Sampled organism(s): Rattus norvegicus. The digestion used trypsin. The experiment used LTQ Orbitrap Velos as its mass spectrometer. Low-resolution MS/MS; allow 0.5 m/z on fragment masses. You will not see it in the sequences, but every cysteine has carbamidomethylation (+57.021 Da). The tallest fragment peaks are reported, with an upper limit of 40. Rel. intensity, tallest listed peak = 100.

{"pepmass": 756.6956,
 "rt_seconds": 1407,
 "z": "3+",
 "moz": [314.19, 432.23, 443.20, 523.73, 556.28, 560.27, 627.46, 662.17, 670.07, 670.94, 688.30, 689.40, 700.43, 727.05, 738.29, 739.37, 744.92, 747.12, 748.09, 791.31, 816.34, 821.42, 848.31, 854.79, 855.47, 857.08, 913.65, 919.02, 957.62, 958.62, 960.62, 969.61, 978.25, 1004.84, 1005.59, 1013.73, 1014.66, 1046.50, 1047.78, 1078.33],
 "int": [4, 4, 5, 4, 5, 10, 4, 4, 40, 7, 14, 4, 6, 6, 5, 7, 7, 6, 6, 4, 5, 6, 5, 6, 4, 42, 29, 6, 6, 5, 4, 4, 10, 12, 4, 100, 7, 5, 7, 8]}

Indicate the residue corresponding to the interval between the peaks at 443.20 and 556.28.
The distance between the peaks is 113.08, which fits the residue mass of leucine or isoleucine (L/I), 113.08.

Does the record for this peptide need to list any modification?
No, nothing to report.

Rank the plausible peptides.
#1 LEAELAEIHSETEQQQQER, probability 0.99

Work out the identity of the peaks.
{"314.19": "b3", "432.23": "y3", "443.20": "b4", "556.28": "b5", "560.27": "y4", "627.46": "b6", "688.30": "y5", "689.40": "y5 iso1", "700.43": "y11^2", "727.05": "b13^2", "738.29": "b7-H2O", "816.34": "y6", "821.42": "y13^2", "857.08": "y14^2", "913.65": "y15^2", "919.02": "b16^2", "978.25": "y16^2", "1004.84": "y17-H2O^2 or y17-NH3^2", "1013.73": "y17^2", "1046.50": "y8", "1078.33": "y18^2"}

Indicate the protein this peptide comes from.
Phakinin (Bfsp2, D3ZER2), residues 371 to 389 (shared; other genes: 1).

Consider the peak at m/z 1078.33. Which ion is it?
m/z 1078.33 represents y18^2, namely the last 18 residues (EAELAEIHSETEQQQQER), charge 2+.

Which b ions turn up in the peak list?
b3, b4, b5, b6, b13 and b16.

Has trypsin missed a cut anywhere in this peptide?
No missed cleavages.